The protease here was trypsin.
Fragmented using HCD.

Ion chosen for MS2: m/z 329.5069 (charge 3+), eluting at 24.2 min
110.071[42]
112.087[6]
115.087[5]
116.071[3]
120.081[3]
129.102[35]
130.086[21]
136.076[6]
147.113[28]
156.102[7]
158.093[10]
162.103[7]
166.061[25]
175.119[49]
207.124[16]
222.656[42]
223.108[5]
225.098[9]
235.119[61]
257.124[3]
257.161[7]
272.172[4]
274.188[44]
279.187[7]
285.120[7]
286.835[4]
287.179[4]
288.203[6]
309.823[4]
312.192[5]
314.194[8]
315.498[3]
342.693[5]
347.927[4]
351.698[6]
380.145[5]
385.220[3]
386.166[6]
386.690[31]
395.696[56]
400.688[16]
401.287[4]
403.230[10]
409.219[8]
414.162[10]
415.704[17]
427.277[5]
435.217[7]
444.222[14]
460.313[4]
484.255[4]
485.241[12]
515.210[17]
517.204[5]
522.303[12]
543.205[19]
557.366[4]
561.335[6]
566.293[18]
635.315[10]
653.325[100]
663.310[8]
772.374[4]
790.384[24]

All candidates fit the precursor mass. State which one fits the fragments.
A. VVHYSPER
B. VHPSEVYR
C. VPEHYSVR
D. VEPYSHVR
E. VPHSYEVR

E; VPHSYEVR. Tally of matched b and y ions: 2 for A, 4 for B, 5 for C, 3 for D and 8 for E.

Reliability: 0.99
Matched peaks: 175.119: y1 | 274.188: y2 | 403.230: y3 | 566.293: y4 | 653.325: y5 | 790.384: y6 | 395.696: y6(2+) | 444.222: y7(2+) | 158.093: y1-17 | 257.161: y2-17 | 385.220: y3-18 | 635.315: y5-18 | 772.374: y6-18 | 386.690: y6-18(2+) | 435.217: y7-18(2+) | 207.124: int(PH-28) | 225.098: int(HS) | 235.119: int(PH) | 380.145: int(SYE) | 517.204: int(HSYE) | 110.071: imm H | 112.087: imm R-17 | 136.076: imm Y